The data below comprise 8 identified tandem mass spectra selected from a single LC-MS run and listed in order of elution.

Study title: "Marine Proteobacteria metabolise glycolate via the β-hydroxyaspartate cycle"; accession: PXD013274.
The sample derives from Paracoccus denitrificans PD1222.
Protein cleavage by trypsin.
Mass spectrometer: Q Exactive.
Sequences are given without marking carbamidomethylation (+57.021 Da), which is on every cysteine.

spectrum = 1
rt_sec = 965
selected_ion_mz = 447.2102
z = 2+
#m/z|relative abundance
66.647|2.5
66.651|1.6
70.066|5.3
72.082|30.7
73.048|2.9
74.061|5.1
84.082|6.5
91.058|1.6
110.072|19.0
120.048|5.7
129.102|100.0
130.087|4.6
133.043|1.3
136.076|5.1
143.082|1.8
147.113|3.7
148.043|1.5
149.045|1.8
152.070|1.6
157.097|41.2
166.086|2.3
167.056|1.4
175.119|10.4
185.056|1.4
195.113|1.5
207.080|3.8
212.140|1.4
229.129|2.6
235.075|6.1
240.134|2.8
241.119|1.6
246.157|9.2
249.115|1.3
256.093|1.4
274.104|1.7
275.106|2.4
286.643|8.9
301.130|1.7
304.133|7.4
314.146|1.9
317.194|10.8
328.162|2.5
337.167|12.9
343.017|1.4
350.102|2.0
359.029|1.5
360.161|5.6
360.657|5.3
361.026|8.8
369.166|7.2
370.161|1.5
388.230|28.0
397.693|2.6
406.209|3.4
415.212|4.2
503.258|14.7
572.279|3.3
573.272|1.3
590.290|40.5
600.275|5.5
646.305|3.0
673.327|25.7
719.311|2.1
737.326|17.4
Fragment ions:
175.12: y1
246.16: y2
317.19: y3
388.23: y4
503.26: y5
590.29: y6
737.33: y7
369.17: y7++
157.10: b2
304.13: b3
229.13: y2-NH3
572.28: y6-H2O
286.64: y6-H2O++
673.33: y7-CH4SO
337.17: y7-CH4SO++
360.16: y7-H2O++
360.66: y7-NH3++
240.13: b3-CH4SO
129.10: a2
415.21: p-CH4SO++
143.08: int(AA)
207.08: int(M(ox)S-CO)
235.08: int(M(ox)S)
256.09: int(SDA-H2O)
274.10: int(SDA)
350.10: int(M(ox)SD)
72.08: Imm-V
Candidate: GVM(ox)SDAAAR
Conf.: firm
Lower-ranked matches: none
Mods: oxidation on M3
Share of listed intensity explained: 77%
Residues the ladder does not order: G1-V2

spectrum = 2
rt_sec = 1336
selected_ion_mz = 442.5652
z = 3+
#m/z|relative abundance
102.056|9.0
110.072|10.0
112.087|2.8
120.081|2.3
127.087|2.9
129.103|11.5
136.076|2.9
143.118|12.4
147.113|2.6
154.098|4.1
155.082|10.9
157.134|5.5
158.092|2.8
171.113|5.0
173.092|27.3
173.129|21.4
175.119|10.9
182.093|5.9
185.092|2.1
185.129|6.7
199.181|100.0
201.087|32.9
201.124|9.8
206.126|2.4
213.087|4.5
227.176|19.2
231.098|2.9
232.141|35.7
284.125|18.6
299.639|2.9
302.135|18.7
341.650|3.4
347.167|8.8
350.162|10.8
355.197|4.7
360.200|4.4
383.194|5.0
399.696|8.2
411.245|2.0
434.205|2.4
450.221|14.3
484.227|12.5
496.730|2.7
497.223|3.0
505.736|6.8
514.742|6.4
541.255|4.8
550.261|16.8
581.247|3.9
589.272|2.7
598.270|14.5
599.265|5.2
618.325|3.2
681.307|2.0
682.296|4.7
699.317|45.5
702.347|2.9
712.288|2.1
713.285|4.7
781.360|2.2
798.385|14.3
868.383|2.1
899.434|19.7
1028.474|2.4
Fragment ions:
175.12: y1
232.14: y2
347.17: y3
484.23: y4
598.27: y5
299.64: y5++
699.32: y6
350.16: y6++
798.39: y7
399.70: y7++
899.43: y8
450.22: y8++
1028.47: y9
514.74: y9++
550.26: y10++
227.18: b2
158.09: y1-NH3
581.25: y5-NH3
681.31: y6-H2O
682.30: y6-NH3
341.65: y6-NH3++
781.36: y7-NH3
505.74: y9-H2O++
541.26: y10-H2O++
199.18: a2
157.13: int(IA-CO)
173.09: int(AE-CO)
173.13: int(TV-CO)
185.13: int(IA)
201.09: int(AE)
201.12: int(TV)
213.09: int(ET-H2O)
231.10: int(ET)
284.13: int(AET-H2O)
302.14: int(AET)
102.06: Imm-E
110.07: Imm-H
112.09: Imm-R-NH3
Candidate: LIAETVTNHDGR
Conf.: firm
Lower-ranked matches: none
Mods: none
Share of listed intensity explained: 83%
Residues the ladder does not order: none

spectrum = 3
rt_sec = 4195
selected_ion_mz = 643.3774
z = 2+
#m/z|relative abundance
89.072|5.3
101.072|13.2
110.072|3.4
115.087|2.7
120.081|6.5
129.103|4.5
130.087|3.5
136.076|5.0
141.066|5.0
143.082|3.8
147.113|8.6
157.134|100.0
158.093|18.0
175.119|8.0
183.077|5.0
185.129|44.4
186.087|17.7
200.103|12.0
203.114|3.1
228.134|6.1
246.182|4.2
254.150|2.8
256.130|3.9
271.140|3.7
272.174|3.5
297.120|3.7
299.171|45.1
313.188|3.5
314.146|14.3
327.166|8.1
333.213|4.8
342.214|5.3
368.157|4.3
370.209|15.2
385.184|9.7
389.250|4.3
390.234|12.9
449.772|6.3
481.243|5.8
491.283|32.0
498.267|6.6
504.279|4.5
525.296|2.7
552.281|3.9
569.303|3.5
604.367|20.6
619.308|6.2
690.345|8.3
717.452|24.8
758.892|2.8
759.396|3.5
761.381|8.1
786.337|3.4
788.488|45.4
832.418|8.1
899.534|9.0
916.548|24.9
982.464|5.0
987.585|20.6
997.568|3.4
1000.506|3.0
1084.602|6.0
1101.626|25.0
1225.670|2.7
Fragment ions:
147.11: y1
246.18: y2
333.21: y3
390.23: y4
491.28: y5
604.37: y6
717.45: y7
788.49: y8
916.55: y9
987.59: y10
1101.63: y11
185.13: b2
299.17: b3
370.21: b4
498.27: b5
569.30: b6
129.10: y1-H2O
130.09: y1-NH3
449.77: y9-H2O++
1084.60: y11-NH3
481.24: b5-NH3
552.28: b6-NH3
157.13: a2
342.21: a4
158.09: int(NA-CO)
186.09: int(NA)
200.10: int(AQ)
228.13: int(IN)
271.14: int(AQA)
313.19: int(QAL)
314.15: int(NAQ)
385.18: int(NAQA)
101.07: Imm-Q
Candidate: AINAQALITGSVK
Conf.: firm
Lower-ranked matches: none
Mods: none
Share of listed intensity explained: 79%
Residues the ladder does not order: A1-I2
Probable second peptide in the scan: AGYDEHILTVAAADDTLR [z=3] - y1 175.12, y3 389.25, y4 504.28, y5 619.31, y6 690.35, y7 761.38, y8 832.42

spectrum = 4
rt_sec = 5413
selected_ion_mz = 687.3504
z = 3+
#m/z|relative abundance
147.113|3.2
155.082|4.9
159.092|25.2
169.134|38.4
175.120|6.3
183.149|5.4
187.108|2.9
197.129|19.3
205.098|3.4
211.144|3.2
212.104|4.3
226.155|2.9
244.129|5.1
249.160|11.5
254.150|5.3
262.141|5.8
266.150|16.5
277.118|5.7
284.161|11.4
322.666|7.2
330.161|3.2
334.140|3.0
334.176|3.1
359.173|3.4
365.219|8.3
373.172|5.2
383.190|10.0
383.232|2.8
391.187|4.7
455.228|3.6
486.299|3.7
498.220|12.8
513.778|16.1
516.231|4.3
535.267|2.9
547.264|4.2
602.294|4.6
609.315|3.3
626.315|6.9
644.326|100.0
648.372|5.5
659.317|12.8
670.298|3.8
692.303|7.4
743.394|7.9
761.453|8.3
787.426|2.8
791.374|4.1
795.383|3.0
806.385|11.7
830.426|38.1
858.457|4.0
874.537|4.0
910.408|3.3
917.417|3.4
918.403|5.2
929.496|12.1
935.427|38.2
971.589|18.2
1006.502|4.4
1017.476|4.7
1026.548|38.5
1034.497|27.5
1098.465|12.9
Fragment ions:
147.11: y1
262.14: y2
391.19: y3
644.33: y6
322.67: y6++
743.39: y7
830.43: y8
929.50: y9
1026.55: y10
513.78: y10++
244.13: b2
455.23: b4
602.29: b5
659.32: b6
330.16: b6++
806.39: b7
935.43: b8
1034.50: b9
373.17: y3-H2O
626.32: y6-H2O
917.42: b8-H2O
918.40: b8-NH3
1017.48: b9-NH3
1006.50: a9
155.08: int(PG)
169.13: int(VP-CO)
187.11: int(VS)
197.13: int(VP)
205.10: int(FG)
212.10: int(PN)
254.15: int(VPG)
266.15: int(PVS-H2O)
277.12: int(FE)
284.16: int(PVS)
334.14: int(GFE)
359.17: int(PNF)
383.19: int(PGVE)
383.23: int(VPVS)
498.22: int(PGVED)
692.30: int(PNFGFE)
Candidate: KDPNFGFEVPVSVPGVEDK
Conf.: firm
Lower-ranked matches: none
Mods: none
Share of listed intensity explained: 77%
Residues the ladder does not order: K1-D2, P3-N4, P14-V16

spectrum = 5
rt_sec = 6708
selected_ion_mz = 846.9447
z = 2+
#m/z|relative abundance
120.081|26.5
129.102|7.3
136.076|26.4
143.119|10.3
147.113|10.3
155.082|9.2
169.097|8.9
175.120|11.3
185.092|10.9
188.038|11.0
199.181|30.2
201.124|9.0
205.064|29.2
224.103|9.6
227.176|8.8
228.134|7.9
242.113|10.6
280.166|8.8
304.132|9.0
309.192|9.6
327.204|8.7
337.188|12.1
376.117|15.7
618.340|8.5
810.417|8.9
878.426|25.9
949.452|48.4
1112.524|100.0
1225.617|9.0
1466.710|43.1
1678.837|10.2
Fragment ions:
175.12: y1
618.34: y5
878.43: y7
949.45: y8
1112.52: y9
1225.62: y10
1466.71: y13
227.18: b2
199.18: a2
155.08: int(GP)
185.09: int(PS)
201.12: int(SI)
224.10: int(GPS-H2O)
242.11: int(GPS)
136.08: Imm-Y
Candidate: ILGPSIYAEMVWSAR
Conf.: firm
Lower-ranked matches: none
Mods: none
Share of listed intensity explained: 65%
Residues the ladder does not order: G3-S5, E9-M10, V11-A14

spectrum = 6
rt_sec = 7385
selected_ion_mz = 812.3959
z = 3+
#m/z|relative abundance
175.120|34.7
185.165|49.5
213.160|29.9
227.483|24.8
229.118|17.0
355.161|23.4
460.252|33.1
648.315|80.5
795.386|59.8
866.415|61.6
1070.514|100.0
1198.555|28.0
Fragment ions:
175.12: y1
460.25: y4
648.32: y6
795.39: y7
866.42: y8
1070.51: y10
1198.56: y11
213.16: b2
185.17: a2
229.12: int(ID)
355.16: int(PEQ)
Candidate: VLAAGGIDPEQWQGFAFGMGIDR
Conf.: good
Lower-ranked matches: none
Mods: none
Share of listed intensity explained: 95%
Residues the ladder does not order: V1-L2, A3-W12, G14-F15, G18-M19, G20-D22

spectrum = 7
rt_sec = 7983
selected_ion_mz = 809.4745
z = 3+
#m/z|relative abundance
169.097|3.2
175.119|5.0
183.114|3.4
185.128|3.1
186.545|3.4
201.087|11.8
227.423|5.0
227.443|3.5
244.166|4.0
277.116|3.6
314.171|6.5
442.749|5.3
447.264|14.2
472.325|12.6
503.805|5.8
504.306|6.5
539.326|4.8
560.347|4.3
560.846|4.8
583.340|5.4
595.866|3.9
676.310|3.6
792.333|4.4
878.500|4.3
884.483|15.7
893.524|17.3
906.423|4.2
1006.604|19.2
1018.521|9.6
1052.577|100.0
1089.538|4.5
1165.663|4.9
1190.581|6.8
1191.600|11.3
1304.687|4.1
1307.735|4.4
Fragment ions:
175.12: y1
472.33: y4
884.48: y8
442.75: y8++
1052.58: y10
1165.66: y11
583.34: y11++
1307.74: y13
893.52: b11
447.26: b11++
1006.60: b12
503.81: b12++
560.35: b13++
595.87: b14++
169.10: b4-NH3++
185.13: int(AL)
201.09: int(EA)
504.31: b12++ M+1
560.85: b13++ M+1
Candidate: KPAGVGAGALAILAALPAPEADALLR
Conf.: good
Lower-ranked matches: none
Mods: none
Share of listed intensity explained: 74%
Residues the ladder does not order: K1-A11, P17-A18, P19-D22, A23-L25

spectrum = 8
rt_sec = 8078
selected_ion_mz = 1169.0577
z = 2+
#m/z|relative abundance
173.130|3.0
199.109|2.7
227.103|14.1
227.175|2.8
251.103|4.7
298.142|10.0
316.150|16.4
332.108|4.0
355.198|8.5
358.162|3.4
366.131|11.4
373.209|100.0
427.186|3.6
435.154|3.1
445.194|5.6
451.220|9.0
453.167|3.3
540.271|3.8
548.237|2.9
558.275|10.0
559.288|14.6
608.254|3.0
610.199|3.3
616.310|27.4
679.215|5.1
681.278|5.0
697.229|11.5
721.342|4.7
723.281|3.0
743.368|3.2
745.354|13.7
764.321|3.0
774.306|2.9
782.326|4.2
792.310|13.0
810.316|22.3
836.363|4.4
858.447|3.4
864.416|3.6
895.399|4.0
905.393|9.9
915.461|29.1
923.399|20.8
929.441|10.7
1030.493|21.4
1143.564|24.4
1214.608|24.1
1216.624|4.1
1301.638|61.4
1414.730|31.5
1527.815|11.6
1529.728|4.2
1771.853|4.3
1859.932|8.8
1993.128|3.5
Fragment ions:
373.21: y3
559.29: y4
616.31: y5
745.35: y6
858.45: y7
915.46: y8
1030.49: y9
1143.56: y10
1214.61: y11
1301.64: y12
1414.73: y13
1527.82: y14
316.15: b3
681.28: b6
810.32: b7
923.40: b8
355.20: y3-H2O
298.14: b3-H2O
548.24: b5-H2O
792.31: b7-H2O
905.39: b8-H2O
173.13: a2
782.33: a7
199.11: int(PE-CO)
227.10: int(PE)
227.18: int(LL)
251.10: int(YS)
332.11: int(SDE)
358.16: int(DEL)
366.13: int(SDY)
445.19: int(SDEL)
Candidate: ISDYSDELLSALDGLEGWPEK
Conf.: firm
Lower-ranked matches: none
Mods: none
Share of listed intensity explained: 81%
Residues the ladder does not order: I1-D3, Y4-D6, P19-K21